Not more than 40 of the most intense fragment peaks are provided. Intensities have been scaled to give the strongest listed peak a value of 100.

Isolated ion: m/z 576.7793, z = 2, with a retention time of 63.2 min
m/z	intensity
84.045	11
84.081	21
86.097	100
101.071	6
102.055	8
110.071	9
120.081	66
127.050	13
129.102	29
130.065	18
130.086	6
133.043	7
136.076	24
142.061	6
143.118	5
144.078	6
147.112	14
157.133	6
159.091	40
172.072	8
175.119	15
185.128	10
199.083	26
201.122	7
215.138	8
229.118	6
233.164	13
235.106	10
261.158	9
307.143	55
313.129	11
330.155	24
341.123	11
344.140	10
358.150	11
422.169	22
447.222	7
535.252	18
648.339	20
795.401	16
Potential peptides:
1. [+57.0215]-NWFIIDC[+57.0215]K, fairly confident, 85%
2. none of these, doubtful, 15%
Modified residues: carbamidomethylation on the N-terminus and carbamidomethylation on C7 | Calculated monoisotopic mass: 1151.5434 Da | Mass error: +0.6 ppm | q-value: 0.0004 | Protein: Large ribosomal subunit protein uL13c (rpl13, A0A6B9XR19) | Organism: Phaeodactylum tricornutum | Observed mass: 1151.544 Da | Residues the ladder does not order: none
Annotation:
84.045	11	unknown
84.081	21	imm K-NH3
86.097	100	imm L/I
101.071	6	unknown
102.055	8	unknown
110.071	9	unknown
120.081	66	imm F
127.050	13	unknown
129.102	29	y1-H2O
130.065	18	unknown
130.086	6	y1-NH3
133.043	7	imm C(cam)
136.076	24	unknown
142.061	6	unknown
143.118	5	unknown
144.078	6	a1
147.112	14	y1
157.133	6	unknown
159.091	40	imm W
172.072	8	b1
175.119	15	unknown
185.128	10	unknown
199.083	26	unknown
201.122	7	internal-ID-CO
215.138	8	unknown
229.118	6	internal-ID
233.164	13	internal-FI-CO
235.106	10	unknown
261.158	9	internal-FI
307.143	55	y2
313.129	11	unknown
330.155	24	a2
341.123	11	b2-NH3
344.140	10	unknown
358.150	11	b2
422.169	22	y3
447.222	7	unknown
535.252	18	y4
648.339	20	y5
795.401	16	y6

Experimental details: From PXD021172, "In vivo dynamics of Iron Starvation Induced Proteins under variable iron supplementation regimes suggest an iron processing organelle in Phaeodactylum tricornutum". The biological material was derived from Phaeodactylum tricornutum. The sample: material: cells. The digestion used trypsin. Spectra from Q Exactive Plus.